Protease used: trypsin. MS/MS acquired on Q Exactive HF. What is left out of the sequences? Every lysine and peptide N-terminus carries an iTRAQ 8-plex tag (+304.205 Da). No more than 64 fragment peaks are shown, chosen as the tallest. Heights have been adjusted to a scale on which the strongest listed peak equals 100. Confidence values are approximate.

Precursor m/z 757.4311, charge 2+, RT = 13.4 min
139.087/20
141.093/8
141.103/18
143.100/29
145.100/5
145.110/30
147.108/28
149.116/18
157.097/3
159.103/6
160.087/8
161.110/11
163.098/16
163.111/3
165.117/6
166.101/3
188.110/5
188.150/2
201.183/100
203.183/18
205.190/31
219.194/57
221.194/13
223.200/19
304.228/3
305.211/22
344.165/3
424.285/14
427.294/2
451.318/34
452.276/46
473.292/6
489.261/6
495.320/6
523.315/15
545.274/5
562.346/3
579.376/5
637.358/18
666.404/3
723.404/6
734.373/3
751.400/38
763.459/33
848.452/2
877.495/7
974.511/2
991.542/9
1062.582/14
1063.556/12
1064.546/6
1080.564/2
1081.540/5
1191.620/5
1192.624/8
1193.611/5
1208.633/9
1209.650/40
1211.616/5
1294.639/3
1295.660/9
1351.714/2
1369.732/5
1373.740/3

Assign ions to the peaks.
452.276,b1+
751.400,b4+
451.318,y1+
763.459,y4+
305.211,tag ion
637.358,b3+
523.315,b2+
1062.582,y7+
424.285,a1+
991.542,y6+
877.495,y5+
495.320,a2+
723.404,a4+
579.376,y2+
734.373,b4-NH3+
666.404,y3+
562.346,y2-NH3+
848.452,b5+
974.511,y6-NH3+

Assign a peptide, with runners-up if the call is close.
FANNPSQK (confidence 99%)

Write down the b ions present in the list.
b1, b2, b3, b4 and b5.